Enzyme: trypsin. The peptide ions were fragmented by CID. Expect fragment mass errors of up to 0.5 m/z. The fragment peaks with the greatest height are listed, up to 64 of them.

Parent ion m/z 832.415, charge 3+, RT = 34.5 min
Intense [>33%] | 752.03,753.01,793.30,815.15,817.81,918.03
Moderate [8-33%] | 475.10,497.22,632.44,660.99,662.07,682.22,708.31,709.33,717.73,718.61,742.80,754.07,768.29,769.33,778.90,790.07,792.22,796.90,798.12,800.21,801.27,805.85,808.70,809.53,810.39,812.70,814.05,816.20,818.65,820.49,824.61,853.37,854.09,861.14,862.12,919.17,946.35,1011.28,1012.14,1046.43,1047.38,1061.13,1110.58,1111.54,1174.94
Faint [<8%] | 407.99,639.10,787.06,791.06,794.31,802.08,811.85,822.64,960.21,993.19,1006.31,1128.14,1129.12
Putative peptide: KAEAEHEVVPTATATVAEGEAQEK - confident
Backbone bonds with an ion: 12 of 23 | Order not fixed by the main ion series: K1-V8, P10-T13, E23-K24
Peak annotations: 475.10: y4, 660.99: y6, 790.07: y7, 861.14: y8, 960.21: y9, 1061.13: y10, 752.03: y15 2+, 801.27: y16 2+, 993.19: b9, 497.22: b9 2+, 682.22: b13 2+, 717.73: b14 2+, 768.29: b15 2+, 817.81: b16 2+, 853.37: b17 2+, 918.03: b18 2+, 946.35: b19 2+, 1011.28: b20 2+, 1046.43: b21 2+, 1110.58: b22 2+, 1174.94: b23 2+ or y23-H2O 2+, 662.07: y6 isotope, 791.06: y7 isotope, 862.12: y8 isotope